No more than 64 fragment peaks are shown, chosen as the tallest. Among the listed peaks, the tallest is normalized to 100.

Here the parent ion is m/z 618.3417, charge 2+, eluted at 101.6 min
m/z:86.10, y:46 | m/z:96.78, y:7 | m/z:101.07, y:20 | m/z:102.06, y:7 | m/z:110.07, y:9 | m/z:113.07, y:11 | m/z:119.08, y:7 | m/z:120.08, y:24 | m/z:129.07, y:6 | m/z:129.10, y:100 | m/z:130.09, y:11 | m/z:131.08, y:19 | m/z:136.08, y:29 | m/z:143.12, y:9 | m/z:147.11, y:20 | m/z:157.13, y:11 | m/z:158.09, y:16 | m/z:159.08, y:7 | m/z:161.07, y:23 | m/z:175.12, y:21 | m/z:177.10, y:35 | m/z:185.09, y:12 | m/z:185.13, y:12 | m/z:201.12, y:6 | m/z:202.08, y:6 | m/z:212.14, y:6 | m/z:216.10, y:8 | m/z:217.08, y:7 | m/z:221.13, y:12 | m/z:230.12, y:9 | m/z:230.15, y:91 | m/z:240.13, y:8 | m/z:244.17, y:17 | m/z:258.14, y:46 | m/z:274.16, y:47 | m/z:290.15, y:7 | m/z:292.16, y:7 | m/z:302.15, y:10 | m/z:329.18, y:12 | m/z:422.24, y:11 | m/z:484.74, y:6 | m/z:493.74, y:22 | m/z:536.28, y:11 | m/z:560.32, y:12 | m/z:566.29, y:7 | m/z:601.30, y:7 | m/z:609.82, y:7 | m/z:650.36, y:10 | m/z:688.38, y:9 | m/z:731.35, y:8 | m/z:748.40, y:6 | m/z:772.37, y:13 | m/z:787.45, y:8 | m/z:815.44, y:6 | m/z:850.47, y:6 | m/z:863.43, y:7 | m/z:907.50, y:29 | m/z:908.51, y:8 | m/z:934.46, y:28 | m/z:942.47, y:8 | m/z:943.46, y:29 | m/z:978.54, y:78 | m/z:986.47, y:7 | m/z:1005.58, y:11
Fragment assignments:
86.10  immonium L/I
102.06  immonium E
120.08  immonium F
131.08  a1
158.09  y1-NH3
159.08  b1
175.12  y1
216.10  AGS internal
230.15  a2
240.13  b2-H2O
258.14  b2
329.18  b3
650.36  y5
850.47  y7
907.50  y8
978.54  y9
Putative peptide: [Carbamidomethyl]-TVAGSIAEFKR (70%); alternatively other (30%)
Precursor neutral mass: 1234.669 Da

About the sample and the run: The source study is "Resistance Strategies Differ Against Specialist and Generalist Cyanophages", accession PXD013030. Proteins were cut into peptides with trypsin. Setup: Q Exactive, HCD.